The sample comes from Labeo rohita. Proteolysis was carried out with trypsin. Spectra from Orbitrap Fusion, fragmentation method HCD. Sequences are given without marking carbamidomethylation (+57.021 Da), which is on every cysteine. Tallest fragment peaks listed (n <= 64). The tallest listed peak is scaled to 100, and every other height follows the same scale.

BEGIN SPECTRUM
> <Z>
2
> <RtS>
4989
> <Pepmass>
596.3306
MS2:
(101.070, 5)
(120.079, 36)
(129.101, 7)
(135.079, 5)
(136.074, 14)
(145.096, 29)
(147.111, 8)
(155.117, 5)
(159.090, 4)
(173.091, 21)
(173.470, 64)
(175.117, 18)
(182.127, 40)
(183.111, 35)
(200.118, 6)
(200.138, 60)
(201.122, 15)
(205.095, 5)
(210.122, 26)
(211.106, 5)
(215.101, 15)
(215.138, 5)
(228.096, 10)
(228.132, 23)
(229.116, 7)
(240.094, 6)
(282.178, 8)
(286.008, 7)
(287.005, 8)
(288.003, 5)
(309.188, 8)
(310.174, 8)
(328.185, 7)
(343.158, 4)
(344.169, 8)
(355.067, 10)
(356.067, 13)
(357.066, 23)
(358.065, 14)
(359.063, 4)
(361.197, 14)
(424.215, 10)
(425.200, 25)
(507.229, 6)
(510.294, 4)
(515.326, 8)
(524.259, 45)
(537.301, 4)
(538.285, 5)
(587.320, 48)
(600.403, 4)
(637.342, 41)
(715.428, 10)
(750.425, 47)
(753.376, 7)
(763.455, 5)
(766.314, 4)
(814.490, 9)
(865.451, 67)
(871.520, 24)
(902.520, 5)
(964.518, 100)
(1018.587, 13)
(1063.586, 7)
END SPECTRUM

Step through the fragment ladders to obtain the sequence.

In neutral form, the 2+ precursor at m/z 596.3306 has a mass of 1190.647 Da.

With water plus a proton (19.018) as the starting point, the y ladder from the C-terminus reads:
y1 175.117: +156.099 = R
y2 361.197: +186.080 = W
y3 524.259: +163.062 = Y
y4 637.342: +113.083 = L/I
y5 750.425: +113.083 = L/I
y6 865.451: +115.026 = D
y7 964.518: +99.067 = V
y8 1063.586: +99.068 = V
From the last y ion to the intact peptide (MH+): 128.07 = Q

Peptide: QVVDLLYWR | calculated mass: 1190.645 Da. The ladders do not distinguish L from I.

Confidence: 99%
Annotated peaks:
  175.117 y_1
  361.197 y_2
  524.259 y_3
  637.342 y_4
  750.425 y_5
  865.451 y_6
  964.518 y_7
  1063.586 y_8
  228.132 b_2
  344.169 y_2-17
  507.229 y_3-17
  210.122 b_2-18
  211.106 b_2-17
  309.188 b_3-18
  310.174 b_3-17
  424.215 b_4-18
  425.200 b_4-17
  537.301 b_5-18
  538.285 b_5-17
  101.070 a_1
  200.138 a_2
  587.320 precursor-18^2+
  201.122 DL-28 internal
  215.101 VD internal
  229.116 DL internal
  328.185 VDL internal
  136.074 imm Y
  159.090 imm W